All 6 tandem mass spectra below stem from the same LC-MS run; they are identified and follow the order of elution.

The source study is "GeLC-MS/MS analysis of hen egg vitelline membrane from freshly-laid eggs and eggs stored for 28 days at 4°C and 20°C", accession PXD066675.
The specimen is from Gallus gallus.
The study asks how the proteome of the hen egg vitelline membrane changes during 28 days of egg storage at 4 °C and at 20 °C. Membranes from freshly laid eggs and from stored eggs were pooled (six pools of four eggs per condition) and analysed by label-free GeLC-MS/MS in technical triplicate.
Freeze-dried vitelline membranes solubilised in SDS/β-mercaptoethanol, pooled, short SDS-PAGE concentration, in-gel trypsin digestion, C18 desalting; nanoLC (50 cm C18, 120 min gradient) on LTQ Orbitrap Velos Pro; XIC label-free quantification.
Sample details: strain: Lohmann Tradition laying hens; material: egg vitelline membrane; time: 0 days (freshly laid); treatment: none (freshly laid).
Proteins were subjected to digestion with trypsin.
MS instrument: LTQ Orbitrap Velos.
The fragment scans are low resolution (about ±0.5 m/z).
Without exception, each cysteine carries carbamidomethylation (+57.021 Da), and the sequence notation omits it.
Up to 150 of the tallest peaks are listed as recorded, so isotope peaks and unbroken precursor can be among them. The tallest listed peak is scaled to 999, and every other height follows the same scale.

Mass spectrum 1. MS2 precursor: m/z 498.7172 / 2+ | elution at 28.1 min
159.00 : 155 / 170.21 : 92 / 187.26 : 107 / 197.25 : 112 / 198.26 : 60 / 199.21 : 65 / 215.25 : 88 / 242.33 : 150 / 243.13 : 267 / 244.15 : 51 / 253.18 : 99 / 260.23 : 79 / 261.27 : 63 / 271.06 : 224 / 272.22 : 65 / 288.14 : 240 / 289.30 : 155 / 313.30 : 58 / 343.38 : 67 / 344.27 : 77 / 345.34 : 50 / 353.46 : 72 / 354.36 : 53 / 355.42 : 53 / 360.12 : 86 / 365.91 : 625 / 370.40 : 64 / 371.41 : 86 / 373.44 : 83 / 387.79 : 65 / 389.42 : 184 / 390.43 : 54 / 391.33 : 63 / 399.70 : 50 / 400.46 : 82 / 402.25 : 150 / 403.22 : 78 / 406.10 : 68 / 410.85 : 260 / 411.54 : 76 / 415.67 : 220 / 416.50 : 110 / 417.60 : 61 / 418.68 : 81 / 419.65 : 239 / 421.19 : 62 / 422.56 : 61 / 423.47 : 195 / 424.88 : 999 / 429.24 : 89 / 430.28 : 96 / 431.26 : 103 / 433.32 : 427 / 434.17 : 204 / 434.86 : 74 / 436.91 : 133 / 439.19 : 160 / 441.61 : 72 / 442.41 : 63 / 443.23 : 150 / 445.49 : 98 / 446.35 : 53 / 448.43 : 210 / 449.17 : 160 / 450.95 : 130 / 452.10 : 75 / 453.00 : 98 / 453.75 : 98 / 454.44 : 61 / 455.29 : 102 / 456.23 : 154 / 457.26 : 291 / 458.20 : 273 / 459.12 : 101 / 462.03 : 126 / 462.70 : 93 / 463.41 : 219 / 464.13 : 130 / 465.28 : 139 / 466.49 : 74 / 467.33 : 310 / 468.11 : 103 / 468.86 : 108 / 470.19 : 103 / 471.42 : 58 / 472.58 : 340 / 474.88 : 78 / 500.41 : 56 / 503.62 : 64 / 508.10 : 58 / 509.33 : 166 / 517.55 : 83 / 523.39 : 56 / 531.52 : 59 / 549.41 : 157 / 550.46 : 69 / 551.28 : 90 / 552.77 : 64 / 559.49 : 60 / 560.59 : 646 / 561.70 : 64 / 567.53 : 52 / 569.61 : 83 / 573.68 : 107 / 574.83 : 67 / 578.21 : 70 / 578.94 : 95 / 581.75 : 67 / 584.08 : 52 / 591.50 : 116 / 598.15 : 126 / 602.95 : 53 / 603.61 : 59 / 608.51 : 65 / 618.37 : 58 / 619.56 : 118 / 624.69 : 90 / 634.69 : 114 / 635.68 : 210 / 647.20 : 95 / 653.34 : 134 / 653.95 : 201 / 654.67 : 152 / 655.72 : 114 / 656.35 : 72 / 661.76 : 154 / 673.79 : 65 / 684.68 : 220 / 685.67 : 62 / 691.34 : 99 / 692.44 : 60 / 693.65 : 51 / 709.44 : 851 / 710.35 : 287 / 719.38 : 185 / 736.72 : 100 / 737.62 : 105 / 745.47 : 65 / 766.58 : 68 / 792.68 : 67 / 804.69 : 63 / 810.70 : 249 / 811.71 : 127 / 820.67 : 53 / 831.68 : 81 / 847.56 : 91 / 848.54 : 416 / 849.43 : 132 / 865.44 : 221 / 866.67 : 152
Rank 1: WTCCKEI
Conf.: firm
PTMs: only the fixed ones
Calculated mass: 995.4205 Da
Precursor error: -0.6 ppm
Assigned peaks: 260.23 = a2, 288.14 = b2, 389.42 = y3, 390.43 = y3 13C, 430.28 = b3-H2O, 433.32 = b6^2+, 448.43 = b3, 549.41 = y4, 550.46 = y4 13C, 709.44 = y5, 710.35 = y5 13C, 719.38 = b5-NH3, 865.44 = b6

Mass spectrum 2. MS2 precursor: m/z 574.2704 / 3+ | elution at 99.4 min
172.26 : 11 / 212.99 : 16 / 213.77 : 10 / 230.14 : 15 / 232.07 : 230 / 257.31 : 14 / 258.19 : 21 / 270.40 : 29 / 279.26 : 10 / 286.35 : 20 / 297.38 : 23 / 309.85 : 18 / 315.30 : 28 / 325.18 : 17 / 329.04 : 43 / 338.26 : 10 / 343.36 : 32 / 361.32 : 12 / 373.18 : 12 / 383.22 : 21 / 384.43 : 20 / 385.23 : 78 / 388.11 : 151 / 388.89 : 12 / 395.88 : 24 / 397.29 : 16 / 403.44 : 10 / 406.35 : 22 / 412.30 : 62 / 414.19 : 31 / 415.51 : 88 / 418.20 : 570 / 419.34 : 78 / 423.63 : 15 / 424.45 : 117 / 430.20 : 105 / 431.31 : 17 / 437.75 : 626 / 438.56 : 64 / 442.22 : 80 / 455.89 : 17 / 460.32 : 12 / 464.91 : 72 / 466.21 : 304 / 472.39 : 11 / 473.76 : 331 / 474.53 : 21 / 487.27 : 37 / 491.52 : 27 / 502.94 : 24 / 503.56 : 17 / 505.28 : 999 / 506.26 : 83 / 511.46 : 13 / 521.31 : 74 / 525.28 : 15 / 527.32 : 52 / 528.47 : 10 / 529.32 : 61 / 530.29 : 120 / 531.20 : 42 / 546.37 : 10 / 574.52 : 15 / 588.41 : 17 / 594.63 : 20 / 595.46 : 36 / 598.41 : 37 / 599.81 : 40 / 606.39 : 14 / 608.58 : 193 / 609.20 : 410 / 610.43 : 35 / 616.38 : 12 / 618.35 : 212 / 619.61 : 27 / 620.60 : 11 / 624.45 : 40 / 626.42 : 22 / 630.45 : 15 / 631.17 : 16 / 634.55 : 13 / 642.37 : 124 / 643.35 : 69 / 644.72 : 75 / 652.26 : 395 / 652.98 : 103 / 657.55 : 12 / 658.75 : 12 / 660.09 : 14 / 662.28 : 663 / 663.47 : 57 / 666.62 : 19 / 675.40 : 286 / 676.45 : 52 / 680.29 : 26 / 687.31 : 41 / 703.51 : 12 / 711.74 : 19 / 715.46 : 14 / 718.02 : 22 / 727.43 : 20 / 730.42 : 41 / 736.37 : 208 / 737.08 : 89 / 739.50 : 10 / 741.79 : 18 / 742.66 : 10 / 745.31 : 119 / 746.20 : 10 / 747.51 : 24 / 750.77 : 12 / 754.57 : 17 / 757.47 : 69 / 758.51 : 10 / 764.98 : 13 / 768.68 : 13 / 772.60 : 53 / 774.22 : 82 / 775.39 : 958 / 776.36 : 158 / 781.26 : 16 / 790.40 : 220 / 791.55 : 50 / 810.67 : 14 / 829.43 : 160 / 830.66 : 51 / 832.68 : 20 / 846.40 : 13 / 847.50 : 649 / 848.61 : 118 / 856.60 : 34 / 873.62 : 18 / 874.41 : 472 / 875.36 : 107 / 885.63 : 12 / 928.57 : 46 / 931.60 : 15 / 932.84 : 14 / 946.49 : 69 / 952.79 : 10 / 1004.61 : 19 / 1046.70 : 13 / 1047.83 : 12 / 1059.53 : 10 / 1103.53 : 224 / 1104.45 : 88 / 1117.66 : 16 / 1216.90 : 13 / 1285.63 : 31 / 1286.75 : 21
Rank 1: CSDEAVLVGDGLSWGR
Conf.: firm
PTMs: only the fixed ones
Calculated mass: 1719.7886 Da
Precursor error: +0.4 ppm
Protein match: Vitelline membrane outer layer protein 1 (VMO1, P41366)
Assigned peaks: 232.07 = y2, 418.20 = y3, 419.34 = y3 13C, 424.45 = y8^2+, 437.75 = b8^2+, 466.21 = b9^2+, 473.76 = y9^2+, 487.27 = y4-H2O, 505.28 = y4, 506.26 = y4 13C, 530.29 = y10^2+, 599.81 = b12-H2O^2+, 609.20 = b12^2+, 618.35 = y5, 652.26 = b13^2+, 662.28 = b6, 663.47 = b6 13C, 675.40 = y6, 676.45 = y6 13C, 736.37 = b14-H2O^2+, 745.31 = b14^2+, 774.22 = b15^2+, 775.39 = b7, 776.36 = b7 13C, 790.40 = y7, 791.55 = y7 13C, 829.43 = y8-H2O, 847.50 = y8, 848.61 = y8 13C, 874.41 = b8, 875.36 = b8 13C, 946.49 = y9, 1103.53 = b11, 1104.45 = b11 13C, 1285.63 = b13-H2O, 1286.75 = b13-H2O 13C

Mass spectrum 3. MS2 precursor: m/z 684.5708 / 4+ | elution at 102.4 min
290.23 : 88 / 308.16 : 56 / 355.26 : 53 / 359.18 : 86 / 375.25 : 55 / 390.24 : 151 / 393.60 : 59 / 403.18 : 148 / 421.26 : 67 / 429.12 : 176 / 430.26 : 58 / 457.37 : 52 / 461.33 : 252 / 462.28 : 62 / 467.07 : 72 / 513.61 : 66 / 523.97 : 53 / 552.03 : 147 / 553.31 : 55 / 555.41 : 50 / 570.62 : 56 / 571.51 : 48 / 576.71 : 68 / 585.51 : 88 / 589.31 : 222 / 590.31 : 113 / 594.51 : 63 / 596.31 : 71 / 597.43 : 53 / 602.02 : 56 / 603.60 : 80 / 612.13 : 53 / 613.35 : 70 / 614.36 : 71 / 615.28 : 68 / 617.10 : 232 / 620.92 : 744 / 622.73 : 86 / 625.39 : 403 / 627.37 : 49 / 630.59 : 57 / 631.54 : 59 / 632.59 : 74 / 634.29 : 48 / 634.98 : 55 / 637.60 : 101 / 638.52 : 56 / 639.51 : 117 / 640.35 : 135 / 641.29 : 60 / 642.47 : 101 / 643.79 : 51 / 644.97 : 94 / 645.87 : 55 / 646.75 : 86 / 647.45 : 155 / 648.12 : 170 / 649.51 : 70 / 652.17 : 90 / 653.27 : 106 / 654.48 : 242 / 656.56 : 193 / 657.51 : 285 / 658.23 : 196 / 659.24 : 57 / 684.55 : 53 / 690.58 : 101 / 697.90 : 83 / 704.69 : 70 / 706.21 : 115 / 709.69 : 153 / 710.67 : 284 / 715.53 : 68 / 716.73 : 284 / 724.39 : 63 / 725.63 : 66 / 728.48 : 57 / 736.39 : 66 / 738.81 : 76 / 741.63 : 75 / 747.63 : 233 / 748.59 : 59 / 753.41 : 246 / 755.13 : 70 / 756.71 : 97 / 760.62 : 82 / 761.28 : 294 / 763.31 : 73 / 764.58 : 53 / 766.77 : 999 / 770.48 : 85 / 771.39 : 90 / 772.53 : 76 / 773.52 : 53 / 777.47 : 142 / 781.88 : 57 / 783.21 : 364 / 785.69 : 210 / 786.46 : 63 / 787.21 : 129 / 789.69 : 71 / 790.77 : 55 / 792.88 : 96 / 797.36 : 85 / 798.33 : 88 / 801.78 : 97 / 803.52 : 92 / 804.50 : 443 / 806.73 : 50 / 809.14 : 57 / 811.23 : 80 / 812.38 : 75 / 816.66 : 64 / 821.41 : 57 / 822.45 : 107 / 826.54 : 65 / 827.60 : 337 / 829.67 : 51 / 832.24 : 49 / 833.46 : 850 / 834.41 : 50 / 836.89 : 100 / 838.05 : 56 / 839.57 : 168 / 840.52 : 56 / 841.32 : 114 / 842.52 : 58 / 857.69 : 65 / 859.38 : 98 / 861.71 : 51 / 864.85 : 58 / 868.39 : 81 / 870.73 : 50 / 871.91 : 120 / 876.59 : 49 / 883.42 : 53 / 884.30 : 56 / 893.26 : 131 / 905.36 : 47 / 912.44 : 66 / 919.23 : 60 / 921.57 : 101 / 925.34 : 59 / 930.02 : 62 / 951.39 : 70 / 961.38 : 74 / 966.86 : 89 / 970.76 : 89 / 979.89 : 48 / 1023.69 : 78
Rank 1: GYSLGNWVCAAKFESNFNTQATNR
Conf.: firm
PTMs: only the fixed ones
Calculated mass: 2734.2558 Da
Precursor error: -0.6 ppm
Protein match: Lysozyme C (LYZ, P00698)
Assigned peaks: 290.23 = b3-H2O, 308.16 = b3, 390.24 = y3, 421.26 = b4, 461.33 = y4, 462.28 = y4 13C, 589.31 = y5, 590.31 = y5 13C, 654.48 = b12^2+, 690.58 = y6, 804.50 = y7, 893.26 = b16^2+

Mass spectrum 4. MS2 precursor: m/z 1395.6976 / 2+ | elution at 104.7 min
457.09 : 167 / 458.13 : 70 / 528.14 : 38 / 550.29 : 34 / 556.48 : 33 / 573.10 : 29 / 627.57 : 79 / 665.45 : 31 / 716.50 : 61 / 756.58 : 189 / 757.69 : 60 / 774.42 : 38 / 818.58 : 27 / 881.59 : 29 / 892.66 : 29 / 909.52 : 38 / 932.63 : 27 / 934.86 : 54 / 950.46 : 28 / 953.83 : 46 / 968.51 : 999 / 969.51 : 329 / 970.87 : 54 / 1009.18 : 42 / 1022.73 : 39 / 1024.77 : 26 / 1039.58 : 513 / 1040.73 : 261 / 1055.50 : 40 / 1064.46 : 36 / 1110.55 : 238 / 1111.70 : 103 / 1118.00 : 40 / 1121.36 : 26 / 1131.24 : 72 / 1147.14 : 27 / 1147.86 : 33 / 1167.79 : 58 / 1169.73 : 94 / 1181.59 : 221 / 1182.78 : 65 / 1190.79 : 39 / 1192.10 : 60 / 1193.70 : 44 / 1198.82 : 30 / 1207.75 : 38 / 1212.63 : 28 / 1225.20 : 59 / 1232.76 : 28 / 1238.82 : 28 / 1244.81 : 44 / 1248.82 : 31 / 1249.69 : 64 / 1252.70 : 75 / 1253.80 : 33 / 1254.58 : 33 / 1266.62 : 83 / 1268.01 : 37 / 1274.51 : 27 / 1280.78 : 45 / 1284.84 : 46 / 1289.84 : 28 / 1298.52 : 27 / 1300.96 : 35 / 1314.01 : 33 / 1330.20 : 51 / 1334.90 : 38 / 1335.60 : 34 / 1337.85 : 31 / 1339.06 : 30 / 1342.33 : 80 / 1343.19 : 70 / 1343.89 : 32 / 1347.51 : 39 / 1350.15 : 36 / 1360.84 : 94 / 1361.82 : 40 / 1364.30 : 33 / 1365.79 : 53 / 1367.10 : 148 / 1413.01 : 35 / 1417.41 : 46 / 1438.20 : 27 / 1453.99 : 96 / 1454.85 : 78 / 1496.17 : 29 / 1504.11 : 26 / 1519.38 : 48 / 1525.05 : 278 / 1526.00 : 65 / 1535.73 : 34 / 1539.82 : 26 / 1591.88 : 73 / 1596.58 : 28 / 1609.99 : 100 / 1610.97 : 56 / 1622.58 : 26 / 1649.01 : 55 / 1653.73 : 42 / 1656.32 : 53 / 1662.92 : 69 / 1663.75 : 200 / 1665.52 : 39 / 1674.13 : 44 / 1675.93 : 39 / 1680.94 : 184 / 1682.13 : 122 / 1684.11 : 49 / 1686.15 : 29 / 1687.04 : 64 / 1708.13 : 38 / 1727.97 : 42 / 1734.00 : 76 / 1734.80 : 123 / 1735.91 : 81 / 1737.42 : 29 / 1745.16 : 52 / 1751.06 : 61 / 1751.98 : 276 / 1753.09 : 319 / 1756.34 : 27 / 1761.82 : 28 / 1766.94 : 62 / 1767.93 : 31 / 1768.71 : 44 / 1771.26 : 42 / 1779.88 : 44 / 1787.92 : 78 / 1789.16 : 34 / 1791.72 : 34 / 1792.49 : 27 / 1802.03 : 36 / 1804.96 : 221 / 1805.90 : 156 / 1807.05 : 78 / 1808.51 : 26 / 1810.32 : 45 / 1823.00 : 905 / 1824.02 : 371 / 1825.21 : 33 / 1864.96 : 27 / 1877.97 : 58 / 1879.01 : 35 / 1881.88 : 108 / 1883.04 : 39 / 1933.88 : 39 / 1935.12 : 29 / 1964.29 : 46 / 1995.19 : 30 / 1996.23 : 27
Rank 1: AANISPELLDLEASNAAAAPDEAVPQGR
Conf.: firm
PTMs: none
Calculated mass: 2789.3832 Da
Precursor error: -0.9 ppm
Protein match: Polymeric immunoglobulin receptor (PIGR, A0A8V1ACV0)
Assigned peaks: 457.09 = y4 or b5, 556.48 = y5, 627.57 = y6, 665.45 = b7-H2O, 756.58 = y7, 757.69 = y7 13C, 881.59 = a9, 892.66 = b9-NH3, 909.52 = b9, 968.51 = y9, 969.51 = y9 13C, 1039.58 = y10, 1040.73 = y10 13C, 1110.55 = y11, 1111.70 = y11 13C, 1181.59 = y12, 1182.78 = y12 13C, 1238.82 = a12, 1248.82 = b12-H2O, 1249.69 = b12-NH3, 1252.70 = y13, 1253.80 = y13 13C, 1266.62 = b12, 1337.85 = b13, 1453.99 = y15, 1454.85 = y15 13C, 1525.05 = y16, 1526.00 = y16 13C, 1591.88 = b16-H2O, 1609.99 = b16, 1610.97 = b16 13C, 1662.92 = b17-H2O, 1663.75 = b17-NH3, 1680.94 = b17, 1682.13 = b17 13C, 1734.00 = b18-H2O, 1734.80 = b18-NH3, 1735.91 = b18-NH3 13C, 1751.98 = b18, 1753.09 = b18 13C, 1766.94 = y18, 1767.93 = y18 13C, 1804.96 = b19-H2O, 1805.90 = b19-H2O 13C, 1823.00 = b19, 1824.02 = b19 13C, 1864.96 = y19-NH3, 1881.88 = y19, 1883.04 = y19 13C, 1995.19 = y20, 1996.23 = y20 13C

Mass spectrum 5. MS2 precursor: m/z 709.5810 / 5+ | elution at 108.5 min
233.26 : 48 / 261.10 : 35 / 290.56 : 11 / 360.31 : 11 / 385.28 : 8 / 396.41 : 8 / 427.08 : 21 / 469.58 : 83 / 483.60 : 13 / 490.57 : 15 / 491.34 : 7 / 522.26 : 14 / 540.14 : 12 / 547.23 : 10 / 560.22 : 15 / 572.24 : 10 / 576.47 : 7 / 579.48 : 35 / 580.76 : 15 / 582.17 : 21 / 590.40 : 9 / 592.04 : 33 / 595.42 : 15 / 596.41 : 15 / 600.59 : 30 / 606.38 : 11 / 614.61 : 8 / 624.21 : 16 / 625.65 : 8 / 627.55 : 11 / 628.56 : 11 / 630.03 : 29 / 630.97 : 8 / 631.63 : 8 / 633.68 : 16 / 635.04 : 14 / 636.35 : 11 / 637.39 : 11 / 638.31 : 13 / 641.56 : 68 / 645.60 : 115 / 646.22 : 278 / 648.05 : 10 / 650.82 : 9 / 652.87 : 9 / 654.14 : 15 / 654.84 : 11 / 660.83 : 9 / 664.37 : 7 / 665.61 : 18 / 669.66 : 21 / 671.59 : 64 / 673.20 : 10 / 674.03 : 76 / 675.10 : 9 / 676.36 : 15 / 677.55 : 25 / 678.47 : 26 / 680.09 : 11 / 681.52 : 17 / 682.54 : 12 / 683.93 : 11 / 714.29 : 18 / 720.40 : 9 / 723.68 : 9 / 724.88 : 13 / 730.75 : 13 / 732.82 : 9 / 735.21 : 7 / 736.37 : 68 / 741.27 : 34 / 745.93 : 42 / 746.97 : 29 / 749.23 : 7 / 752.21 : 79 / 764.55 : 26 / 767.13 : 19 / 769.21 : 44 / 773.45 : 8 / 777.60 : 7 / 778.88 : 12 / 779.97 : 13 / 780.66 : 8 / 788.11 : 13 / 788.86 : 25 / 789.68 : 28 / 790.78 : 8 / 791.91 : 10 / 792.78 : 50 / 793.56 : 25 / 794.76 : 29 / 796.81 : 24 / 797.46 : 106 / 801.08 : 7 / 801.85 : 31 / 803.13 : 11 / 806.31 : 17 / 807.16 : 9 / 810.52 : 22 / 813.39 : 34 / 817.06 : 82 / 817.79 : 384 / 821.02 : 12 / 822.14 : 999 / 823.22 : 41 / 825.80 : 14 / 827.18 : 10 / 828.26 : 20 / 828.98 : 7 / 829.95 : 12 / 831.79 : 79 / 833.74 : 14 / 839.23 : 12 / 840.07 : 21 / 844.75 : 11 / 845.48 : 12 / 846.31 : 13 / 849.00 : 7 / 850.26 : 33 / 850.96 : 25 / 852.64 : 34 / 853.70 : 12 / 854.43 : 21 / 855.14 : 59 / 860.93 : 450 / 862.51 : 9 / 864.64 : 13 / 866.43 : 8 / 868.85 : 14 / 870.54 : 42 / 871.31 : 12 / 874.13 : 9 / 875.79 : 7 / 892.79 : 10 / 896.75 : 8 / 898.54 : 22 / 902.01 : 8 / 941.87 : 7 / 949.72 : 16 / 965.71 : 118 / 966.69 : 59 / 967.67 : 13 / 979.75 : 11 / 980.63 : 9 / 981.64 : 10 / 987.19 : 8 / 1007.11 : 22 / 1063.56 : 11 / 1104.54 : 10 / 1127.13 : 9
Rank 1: FIVLLHEIPTQQLNVCHM[Oxidation]YLVWTLGHPIR
Conf.: firm
PTMs: oxidation on M18
Calculated mass: 3542.8683 Da
Precursor error: +0.1 ppm
Assigned peaks: 233.26 = a2, 579.48 = y5, 646.22 = b11^2+, 817.06 = b20-H2O^3+, 852.64 = b7, 853.70 = b7 13C, 860.93 = y21^3+, 965.71 = b8, 966.69 = b8 13C

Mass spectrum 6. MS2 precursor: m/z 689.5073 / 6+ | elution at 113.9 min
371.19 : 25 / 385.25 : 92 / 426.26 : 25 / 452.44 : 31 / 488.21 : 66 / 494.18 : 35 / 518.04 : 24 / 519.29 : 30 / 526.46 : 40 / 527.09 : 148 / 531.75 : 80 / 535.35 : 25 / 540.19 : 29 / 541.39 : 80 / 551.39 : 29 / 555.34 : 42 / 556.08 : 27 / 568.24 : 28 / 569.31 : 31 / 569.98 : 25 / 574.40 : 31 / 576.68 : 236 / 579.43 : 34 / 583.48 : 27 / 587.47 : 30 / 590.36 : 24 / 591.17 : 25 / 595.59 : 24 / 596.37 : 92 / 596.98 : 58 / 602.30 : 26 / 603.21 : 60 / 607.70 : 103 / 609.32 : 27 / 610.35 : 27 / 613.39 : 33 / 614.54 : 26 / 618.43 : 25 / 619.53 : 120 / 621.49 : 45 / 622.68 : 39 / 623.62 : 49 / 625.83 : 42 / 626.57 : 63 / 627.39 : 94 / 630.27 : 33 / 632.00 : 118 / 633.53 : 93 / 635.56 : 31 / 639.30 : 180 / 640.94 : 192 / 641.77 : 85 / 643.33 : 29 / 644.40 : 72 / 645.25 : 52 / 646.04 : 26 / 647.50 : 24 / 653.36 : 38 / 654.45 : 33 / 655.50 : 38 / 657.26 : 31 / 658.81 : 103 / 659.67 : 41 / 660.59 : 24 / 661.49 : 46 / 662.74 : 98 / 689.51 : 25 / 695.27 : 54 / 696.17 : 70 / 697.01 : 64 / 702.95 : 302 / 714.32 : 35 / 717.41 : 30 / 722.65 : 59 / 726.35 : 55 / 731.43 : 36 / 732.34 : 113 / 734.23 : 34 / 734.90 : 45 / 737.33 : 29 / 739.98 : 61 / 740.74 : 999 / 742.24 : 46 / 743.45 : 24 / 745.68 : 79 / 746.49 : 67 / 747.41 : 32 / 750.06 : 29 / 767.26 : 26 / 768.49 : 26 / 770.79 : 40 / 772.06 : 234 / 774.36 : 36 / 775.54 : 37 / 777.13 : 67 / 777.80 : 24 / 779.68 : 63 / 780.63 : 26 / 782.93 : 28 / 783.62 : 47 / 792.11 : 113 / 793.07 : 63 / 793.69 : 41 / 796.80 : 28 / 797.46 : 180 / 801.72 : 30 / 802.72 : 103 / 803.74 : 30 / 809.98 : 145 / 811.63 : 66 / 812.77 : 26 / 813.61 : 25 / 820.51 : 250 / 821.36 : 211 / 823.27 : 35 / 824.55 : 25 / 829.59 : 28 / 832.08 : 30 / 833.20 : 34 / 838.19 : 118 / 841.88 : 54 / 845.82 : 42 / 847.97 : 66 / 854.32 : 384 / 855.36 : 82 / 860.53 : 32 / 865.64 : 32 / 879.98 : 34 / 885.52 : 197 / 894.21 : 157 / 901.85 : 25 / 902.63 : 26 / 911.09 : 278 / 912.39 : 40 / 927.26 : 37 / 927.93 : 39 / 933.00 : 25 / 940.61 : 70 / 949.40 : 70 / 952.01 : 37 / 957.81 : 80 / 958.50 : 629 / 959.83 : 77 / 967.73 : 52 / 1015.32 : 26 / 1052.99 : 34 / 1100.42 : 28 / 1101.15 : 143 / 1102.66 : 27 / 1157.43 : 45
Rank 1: LM[Oxidation]SDDWSTERPFTGFQLGDILNIQAEVSTENHVPLR
Conf.: good
PTMs: oxidation on M2
Calculated mass: 4131.0008 Da
Precursor error: -0.1 ppm
Protein match: Zona pellucida sperm-binding protein 3 (ZP3, P79762)
Assigned peaks: 385.25 = y3, 527.09 = y9^2+, 619.53 = b10^2+, 640.94 = y11^2+, 792.11 = b13^2+, 820.51 = b14^2+, 854.32 = y15^2+, 894.21 = b15^2+